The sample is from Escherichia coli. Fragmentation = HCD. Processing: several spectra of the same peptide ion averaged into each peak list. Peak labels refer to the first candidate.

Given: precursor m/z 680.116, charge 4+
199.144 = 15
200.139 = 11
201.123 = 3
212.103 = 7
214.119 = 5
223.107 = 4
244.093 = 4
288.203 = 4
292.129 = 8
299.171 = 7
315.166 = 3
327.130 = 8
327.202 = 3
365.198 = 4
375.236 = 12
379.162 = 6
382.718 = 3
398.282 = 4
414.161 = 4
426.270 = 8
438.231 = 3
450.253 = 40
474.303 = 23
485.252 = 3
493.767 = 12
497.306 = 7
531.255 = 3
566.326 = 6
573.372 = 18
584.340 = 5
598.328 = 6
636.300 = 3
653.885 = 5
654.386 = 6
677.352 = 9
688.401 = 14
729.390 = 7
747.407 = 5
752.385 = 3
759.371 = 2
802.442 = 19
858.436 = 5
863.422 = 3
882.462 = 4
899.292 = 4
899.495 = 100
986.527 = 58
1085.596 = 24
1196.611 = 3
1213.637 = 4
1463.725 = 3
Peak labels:
m/z 288.20: y2
m/z 375.24: y3
m/z 474.30: y4
m/z 573.37: y5
m/z 688.40: y6
m/z 802.44: y7
m/z 899.50: y8
m/z 450.25: y8^2
m/z 986.53: y9
m/z 493.77: y9^2
m/z 1085.60: y10
m/z 882.46: y8-17
m/z 485.25: y9-17^2
m/z 598.33: y11-18^2
m/z 199.14: int. VV
m/z 201.12: int. SI
m/z 212.10: int. PN
m/z 214.12: int. VN
m/z 292.13: int. YQ
m/z 299.17: int. NIA
m/z 315.17: int. QVS
m/z 327.13: int. PND
m/z 327.20: int. VNI
m/z 379.16: int. SYQ
m/z 414.16: int. SPND
m/z 426.27: int. VVNI
Rank 1: AIM[Oxidation]VNGRVVNIASYQVSPNDVVSIR
Chance of being right: 90%
Explained intensity: 78%; Species: Escherichia coli